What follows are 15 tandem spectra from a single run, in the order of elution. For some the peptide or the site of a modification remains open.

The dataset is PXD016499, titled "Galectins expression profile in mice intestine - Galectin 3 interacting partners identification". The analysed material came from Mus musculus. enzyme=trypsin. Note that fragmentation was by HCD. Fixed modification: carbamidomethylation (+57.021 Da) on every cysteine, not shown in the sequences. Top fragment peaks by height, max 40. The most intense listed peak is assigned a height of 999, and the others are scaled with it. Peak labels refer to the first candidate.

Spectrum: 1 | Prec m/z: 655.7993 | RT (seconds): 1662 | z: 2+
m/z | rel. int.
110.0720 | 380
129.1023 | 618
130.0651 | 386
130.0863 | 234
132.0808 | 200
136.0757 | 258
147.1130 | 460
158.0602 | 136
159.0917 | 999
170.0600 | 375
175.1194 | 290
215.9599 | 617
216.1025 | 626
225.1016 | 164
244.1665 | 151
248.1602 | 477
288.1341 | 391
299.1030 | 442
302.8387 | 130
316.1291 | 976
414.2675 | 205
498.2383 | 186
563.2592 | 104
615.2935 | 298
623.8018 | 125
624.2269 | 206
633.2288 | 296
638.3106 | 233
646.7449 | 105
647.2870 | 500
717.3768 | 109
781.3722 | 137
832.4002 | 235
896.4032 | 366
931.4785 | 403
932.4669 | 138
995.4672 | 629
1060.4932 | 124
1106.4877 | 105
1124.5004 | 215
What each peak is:
147.1130 → y1
248.1602 → y2
781.3722 → y6
896.4032 → y7
995.4672 → y8
498.2383 → y8^2
1124.5004 → y9
316.1291 → b2
129.1023 → y1-H2O
130.0863 → y1-NH3
717.3768 → y6-CH4SO
832.4002 → y7-CH4SO
1106.4877 → y9-H2O
288.1341 → a2
623.8018 → prec-CH4SO^2
647.2870 → prec-NH3^2
159.0917 → immonium W
Peptide candidates:
#1 WEVDEM[Oxidation]KETK - confident
Mods: oxidation on M6 | Calculated monoisotopic mass: 1309.5860 Da | Mass error: -1.5 ppm | Matched intensity: 52% | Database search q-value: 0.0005

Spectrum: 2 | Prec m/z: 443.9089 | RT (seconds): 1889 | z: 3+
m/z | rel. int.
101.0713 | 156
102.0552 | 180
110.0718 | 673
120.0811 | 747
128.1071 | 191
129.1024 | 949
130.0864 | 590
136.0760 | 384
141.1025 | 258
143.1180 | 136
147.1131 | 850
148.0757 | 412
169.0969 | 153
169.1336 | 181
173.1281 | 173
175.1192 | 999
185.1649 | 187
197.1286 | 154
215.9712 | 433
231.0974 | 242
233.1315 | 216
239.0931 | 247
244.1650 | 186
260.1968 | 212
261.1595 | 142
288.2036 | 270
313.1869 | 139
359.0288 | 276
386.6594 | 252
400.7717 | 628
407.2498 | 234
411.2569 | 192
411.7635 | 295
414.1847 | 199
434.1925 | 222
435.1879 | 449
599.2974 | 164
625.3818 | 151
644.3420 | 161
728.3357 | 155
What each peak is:
147.1131 → y1
260.1968 → y2
407.2498 → b3
129.1024 → y1-H2O
130.0864 → y1-NH3
101.0713 → immonium Q
102.0552 → immonium E
110.0718 → immonium H
120.0811 → immonium F
Peptide candidates:
#1 RIHQFVECLK - probable
Mods: only the fixed ones | Calculated monoisotopic mass: 1328.7023 Da | Mass error: +1.9 ppm | Matched intensity: 36% | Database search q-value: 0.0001

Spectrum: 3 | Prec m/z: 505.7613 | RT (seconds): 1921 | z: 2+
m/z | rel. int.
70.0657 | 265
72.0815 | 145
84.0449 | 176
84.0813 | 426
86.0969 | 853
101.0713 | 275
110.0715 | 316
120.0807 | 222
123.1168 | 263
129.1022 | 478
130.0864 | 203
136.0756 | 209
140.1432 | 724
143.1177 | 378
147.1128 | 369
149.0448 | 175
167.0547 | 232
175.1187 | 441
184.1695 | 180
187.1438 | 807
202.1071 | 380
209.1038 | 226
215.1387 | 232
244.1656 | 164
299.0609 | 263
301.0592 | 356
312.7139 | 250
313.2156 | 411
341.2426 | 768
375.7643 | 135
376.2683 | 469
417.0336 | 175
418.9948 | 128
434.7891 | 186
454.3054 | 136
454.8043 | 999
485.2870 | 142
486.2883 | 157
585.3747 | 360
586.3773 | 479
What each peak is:
147.1128 → y1
215.1387 → b2
129.1022 → y1-H2O
130.0864 → y1-NH3
187.1438 → a2
84.0449 → immonium E-H2O
84.0813 → immonium K-NH3
86.0969 → immonium L/I
101.0713 → immonium Q
120.0807 → immonium F
Peptide candidates:
#1 TIEQASFSK - probable
Mods: none | Calculated monoisotopic mass: 1009.5080 Da | Mass error: +0.0 ppm | Matched intensity: 30% | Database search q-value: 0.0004

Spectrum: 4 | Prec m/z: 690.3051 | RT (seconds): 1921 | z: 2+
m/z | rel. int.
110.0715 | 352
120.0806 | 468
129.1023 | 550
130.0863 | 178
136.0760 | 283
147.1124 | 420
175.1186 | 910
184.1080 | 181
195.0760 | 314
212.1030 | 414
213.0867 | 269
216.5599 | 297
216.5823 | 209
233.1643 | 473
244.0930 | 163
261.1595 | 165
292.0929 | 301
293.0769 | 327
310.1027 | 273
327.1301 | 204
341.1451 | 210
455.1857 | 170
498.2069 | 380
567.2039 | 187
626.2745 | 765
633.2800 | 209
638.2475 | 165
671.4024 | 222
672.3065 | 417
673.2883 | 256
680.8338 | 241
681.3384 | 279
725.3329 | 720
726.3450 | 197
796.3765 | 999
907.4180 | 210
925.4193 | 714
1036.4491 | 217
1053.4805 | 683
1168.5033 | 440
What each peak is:
175.1186 → y1
498.2069 → y3
626.2745 → y4
725.3329 → y5
796.3765 → y6
925.4193 → y7
1053.4805 → y8
1168.5033 → y9
633.2800 → y10^2
212.1030 → b2
327.1301 → b3
455.1857 → b4
907.4180 → y7-H2O
1036.4491 → y8-NH3
195.0760 → b2-NH3
310.1027 → b3-NH3
567.2039 → b5-NH3
638.2475 → b6-NH3
184.1080 → a2
213.0867 → internal PD
244.0930 → internal DQ
341.1451 → internal PDQ
136.0760 → immonium Y
Peptide candidates:
#1 NPDQEAVQCYR - confident
Mods: only the fixed ones | Calculated monoisotopic mass: 1378.5936 Da | Mass error: +1.5 ppm | Matched intensity: 63% | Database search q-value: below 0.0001

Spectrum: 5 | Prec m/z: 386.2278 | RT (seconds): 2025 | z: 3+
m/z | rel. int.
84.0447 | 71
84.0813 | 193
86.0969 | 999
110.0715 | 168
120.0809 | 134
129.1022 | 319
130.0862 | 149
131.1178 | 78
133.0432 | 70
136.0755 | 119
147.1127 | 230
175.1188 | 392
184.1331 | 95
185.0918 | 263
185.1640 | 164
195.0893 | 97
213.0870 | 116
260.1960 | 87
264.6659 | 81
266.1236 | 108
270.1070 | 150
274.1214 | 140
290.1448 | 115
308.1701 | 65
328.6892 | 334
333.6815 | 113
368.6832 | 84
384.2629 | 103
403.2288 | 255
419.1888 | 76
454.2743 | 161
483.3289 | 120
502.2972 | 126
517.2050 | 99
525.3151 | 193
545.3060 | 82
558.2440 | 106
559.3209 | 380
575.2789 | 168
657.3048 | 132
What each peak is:
175.1188 → y1
290.1448 → y2
419.1888 → y3
575.2789 → y5
384.2629 → b4
483.3289 → b5
84.0447 → immonium E-H2O
84.0813 → immonium K-NH3
Peptide candidates:
#1 KGVVVVGVEDR - confident
Mods: none | Calculated monoisotopic mass: 1155.6612 Da | Mass error: +0.3 ppm | Matched intensity: 18% | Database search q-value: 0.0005

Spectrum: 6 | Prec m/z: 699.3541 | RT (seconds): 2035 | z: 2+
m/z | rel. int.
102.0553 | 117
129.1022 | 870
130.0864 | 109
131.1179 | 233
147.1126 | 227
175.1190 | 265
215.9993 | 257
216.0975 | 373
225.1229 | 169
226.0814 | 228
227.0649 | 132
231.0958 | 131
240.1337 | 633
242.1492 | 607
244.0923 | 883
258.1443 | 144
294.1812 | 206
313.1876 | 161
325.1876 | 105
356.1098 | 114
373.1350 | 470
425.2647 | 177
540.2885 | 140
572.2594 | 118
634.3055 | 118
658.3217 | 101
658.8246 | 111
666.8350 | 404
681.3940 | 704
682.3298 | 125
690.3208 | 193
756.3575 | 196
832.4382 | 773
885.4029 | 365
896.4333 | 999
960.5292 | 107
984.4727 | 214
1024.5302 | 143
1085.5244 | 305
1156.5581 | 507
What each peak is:
175.1190 → y1
425.2647 → y3
540.2885 → y4
756.3575 → y6
885.4029 → y7
984.4727 → y8
1085.5244 → y9
1156.5581 → y10
242.1492 → b2
313.1876 → b3
634.3055 → y11-NH3^2
225.1229 → b2-NH3
102.0553 → immonium E
Peptide candidates:
#1 LQATVETDDHIR - confident
Mods: none | Calculated monoisotopic mass: 1396.6947 Da | Mass error: -0.7 ppm | Matched intensity: 27% | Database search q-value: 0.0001
Likely co-fragmented peptide: NEEKPVQM[Oxidation]MFK, charge 2, m/z 698.83; its peaks: y1 147.1126, b2 244.0923, y2 294.1812, b3 373.1350, y4 572.2594, y7 896.4333, y8 1024.5302

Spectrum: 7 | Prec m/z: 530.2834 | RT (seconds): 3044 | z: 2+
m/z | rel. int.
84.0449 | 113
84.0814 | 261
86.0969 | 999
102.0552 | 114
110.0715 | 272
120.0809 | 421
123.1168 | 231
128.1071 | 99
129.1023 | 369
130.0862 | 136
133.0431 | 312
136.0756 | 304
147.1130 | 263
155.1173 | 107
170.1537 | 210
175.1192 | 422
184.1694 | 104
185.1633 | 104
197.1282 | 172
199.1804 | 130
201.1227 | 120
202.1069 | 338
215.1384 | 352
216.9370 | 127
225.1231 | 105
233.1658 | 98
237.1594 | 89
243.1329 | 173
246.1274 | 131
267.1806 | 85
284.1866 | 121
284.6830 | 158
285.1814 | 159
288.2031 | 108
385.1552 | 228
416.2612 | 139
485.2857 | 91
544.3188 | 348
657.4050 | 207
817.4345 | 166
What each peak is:
175.1192 → y1
288.2031 → y2
416.2612 → y3
544.3188 → y4
657.4050 → y5
817.4345 → y6
243.1329 → b2
225.1231 → b2-H2O
385.1552 → b3-H2O
102.0552 → a1
215.1384 → a2
84.0449 → immonium E-H2O
86.0969 → immonium L/I
133.0431 → immonium C(cam)
Peptide candidates:
#1 ELCIQQLR - confident
Mods: only the fixed ones | Calculated monoisotopic mass: 1058.5543 Da | Mass error: -1.9 ppm | Matched intensity: 45% | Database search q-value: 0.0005

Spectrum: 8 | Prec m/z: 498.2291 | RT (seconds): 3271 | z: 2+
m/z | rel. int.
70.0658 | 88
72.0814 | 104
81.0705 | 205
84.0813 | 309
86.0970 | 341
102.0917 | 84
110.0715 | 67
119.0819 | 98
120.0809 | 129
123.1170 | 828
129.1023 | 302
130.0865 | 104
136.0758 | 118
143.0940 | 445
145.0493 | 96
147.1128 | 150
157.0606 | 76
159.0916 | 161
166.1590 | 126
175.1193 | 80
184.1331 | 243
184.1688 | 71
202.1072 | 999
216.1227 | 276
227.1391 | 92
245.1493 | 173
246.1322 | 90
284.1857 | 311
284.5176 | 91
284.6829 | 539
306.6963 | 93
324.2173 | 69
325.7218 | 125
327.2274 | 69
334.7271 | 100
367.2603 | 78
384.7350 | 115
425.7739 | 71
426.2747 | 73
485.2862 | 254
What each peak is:
147.1128 → y1
129.1023 → y1-H2O
130.0865 → y1-NH3
84.0813 → immonium K-NH3
86.0970 → immonium L/I
159.0916 → immonium W
Peptide candidates:
#1 SDWMELSK - possible

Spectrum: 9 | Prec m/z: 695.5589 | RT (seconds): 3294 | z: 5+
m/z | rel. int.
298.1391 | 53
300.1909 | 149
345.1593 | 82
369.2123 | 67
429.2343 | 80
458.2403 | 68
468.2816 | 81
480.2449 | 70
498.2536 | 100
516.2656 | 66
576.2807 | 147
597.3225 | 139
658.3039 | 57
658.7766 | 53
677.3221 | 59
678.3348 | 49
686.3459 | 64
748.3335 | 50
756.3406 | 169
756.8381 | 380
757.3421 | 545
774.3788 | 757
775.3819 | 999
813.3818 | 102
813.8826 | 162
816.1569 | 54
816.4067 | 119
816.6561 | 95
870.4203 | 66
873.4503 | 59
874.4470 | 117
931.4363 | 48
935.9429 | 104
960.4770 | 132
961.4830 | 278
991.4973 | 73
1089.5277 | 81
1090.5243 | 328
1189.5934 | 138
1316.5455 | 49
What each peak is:
300.1909 → b3
960.4770 → b26^3
816.4067 → y13-NH3^2
480.2449 → b10-NH3^2
Peptide candidates:
#1 LVSGIQHPGSAGVYETTQHFM[Oxidation]DIKEHLHVVK - possible

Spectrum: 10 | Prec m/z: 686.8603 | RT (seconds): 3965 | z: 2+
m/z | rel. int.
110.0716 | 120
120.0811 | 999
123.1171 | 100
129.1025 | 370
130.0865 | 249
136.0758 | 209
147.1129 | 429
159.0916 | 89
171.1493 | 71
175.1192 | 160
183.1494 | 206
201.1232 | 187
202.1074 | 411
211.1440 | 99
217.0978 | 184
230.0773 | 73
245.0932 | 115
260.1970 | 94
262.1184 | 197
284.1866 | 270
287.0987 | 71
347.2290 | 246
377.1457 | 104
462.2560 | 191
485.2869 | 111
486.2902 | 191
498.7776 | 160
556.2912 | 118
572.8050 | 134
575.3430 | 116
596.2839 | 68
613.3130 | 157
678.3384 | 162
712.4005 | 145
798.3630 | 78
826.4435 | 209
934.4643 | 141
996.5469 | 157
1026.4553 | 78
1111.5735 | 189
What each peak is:
147.1129 → y1
347.2290 → y3
462.2560 → y4
934.4643 → y8
572.8050 → y10^2
129.1025 → y1-H2O
130.0865 → y1-NH3
201.1232 → a2
159.0916 → immonium W
Peptide candidates:
#1 EVPLSAQWDISK - probable
Mods: none | Calculated monoisotopic mass: 1371.7034 Da | Mass error: +1.9 ppm | Matched intensity: 27% | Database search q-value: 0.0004

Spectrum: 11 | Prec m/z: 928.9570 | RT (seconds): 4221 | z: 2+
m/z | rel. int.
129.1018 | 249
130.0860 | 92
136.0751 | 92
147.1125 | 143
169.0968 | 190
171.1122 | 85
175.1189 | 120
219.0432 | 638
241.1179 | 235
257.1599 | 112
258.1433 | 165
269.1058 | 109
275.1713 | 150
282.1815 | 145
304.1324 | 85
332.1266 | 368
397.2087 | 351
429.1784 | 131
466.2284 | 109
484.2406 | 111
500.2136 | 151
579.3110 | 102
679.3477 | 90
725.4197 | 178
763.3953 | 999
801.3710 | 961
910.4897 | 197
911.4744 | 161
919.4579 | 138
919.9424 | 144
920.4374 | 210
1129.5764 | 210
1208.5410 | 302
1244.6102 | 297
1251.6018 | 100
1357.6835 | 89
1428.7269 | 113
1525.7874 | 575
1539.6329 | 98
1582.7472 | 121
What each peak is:
147.1125 → y1
1244.6102 → y10
1357.6835 → y11
679.3477 → y11^2
1428.7269 → y12
1525.7874 → y13
763.3953 → y13^2
332.1266 → b3
429.1784 → b4
500.2136 → b5
129.1018 → y1-H2O
130.0860 → y1-NH3
304.1324 → a3
919.9424 → prec-H2O^2
920.4374 → prec-NH3^2
169.0968 → internal PA
282.1815 → internal PAL
136.0751 → immonium Y
Peptide candidates:
#1 [Gln->pyro-Glu]-QGYPALHAFSTFFYPK - probable
Mods: cyclisation to pyroglutamate on the N-terminus | Calculated monoisotopic mass: 1855.8934 Da | Mass error: +3.3 ppm | Matched intensity: 47% | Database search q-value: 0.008

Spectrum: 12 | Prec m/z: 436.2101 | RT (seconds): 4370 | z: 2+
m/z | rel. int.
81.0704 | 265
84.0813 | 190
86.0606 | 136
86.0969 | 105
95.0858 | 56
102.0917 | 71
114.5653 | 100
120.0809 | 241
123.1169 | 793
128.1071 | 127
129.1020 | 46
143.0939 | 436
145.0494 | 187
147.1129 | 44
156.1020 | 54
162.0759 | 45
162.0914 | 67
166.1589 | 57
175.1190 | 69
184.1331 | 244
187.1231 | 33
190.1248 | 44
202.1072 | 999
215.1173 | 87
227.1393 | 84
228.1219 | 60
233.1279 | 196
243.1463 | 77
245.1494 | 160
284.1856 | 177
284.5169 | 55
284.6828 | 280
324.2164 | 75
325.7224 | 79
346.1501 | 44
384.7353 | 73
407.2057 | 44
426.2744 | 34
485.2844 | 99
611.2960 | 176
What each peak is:
175.1190 → y1
407.2057 → y3
611.2960 → y5
86.0606 → a1
233.1279 → a2
120.0809 → immonium F
Peptide candidates:
#1 [Acetyl]-AFGFMTR - probable
Mods: acetylation on the N-terminus | Calculated monoisotopic mass: 870.4058 Da | Mass error: -0.2 ppm | Matched intensity: 14% | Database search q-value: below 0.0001

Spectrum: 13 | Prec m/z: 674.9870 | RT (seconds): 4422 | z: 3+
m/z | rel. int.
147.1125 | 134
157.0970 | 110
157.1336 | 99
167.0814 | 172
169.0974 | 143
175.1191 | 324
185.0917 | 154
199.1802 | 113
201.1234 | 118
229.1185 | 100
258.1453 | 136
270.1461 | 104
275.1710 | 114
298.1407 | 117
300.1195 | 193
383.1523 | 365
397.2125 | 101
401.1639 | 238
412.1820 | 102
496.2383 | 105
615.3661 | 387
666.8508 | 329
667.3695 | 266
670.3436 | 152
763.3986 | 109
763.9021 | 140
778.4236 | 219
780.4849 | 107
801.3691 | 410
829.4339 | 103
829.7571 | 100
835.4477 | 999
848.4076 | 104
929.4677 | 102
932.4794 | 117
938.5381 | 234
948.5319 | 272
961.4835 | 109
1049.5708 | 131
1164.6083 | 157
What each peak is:
175.1191 → y1
848.4076 → y7
961.4835 → y8
Peptide candidates:
#1 GIQEIGEM[Oxidation]MGLNSTELER - unlikely
#2 GIQEIGEMM[Oxidation]GLNSTELER - unlikely
The doubt is over which residue is modified.

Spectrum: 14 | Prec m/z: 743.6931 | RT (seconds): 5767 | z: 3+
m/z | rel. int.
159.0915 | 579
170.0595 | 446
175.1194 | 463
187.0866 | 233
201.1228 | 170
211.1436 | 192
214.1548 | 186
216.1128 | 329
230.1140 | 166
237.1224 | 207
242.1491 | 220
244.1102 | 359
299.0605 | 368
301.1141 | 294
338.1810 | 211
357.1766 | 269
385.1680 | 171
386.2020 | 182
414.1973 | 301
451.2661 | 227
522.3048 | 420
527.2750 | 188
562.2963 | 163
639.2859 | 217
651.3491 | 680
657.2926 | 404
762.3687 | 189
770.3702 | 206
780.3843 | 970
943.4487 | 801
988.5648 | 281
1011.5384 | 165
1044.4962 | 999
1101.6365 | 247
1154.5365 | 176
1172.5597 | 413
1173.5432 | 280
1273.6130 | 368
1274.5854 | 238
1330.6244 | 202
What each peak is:
175.1194 → y1
338.1810 → y2
451.2661 → y3
522.3048 → y4
651.3491 → y5
780.3843 → y6
943.4487 → y7
1044.4962 → y8
1172.5597 → y9
1273.6130 → y10
244.1102 → b2
657.2926 → b6
770.3702 → b7
762.3687 → y6-H2O
1154.5365 → y9-H2O
639.2859 → b6-H2O
216.1128 → a2
214.1548 → internal QL-CO
230.1140 → internal TQ
242.1491 → internal QL
301.1141 → internal GDQ
357.1766 → internal DQL
414.1973 → internal GDQL
159.0915 → immonium W
Peptide candidates:
#1 GWGDQLIWTQTYEEALYR - confident
Mods: none | Calculated monoisotopic mass: 2228.0538 Da | Mass error: +1.6 ppm | Matched intensity: 72% | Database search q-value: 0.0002

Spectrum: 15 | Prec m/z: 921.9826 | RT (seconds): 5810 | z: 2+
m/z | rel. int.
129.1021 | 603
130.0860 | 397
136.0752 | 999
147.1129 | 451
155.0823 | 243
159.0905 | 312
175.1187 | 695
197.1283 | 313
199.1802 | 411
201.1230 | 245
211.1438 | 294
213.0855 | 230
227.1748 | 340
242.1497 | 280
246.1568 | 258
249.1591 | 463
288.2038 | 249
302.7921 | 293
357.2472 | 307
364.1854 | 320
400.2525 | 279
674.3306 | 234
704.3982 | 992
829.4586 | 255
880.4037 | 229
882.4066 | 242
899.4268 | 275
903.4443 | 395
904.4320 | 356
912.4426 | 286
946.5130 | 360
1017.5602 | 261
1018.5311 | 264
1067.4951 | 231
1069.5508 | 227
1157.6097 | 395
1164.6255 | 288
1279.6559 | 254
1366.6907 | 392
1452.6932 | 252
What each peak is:
147.1129 → y1
357.2472 → y3
704.3982 → y6
946.5130 → y8
1017.5602 → y9
1164.6255 → y10
1279.6559 → y11
1366.6907 → y12
364.1854 → b3
129.1021 → y1-H2O
130.0860 → y1-NH3
249.1591 → a2
136.0752 → immonium Y
Peptide candidates:
#1 LYSLSDFAELPYSPLK - confident
Mods: none | Calculated monoisotopic mass: 1841.9451 Da | Mass error: +3.0 ppm | Matched intensity: 43% | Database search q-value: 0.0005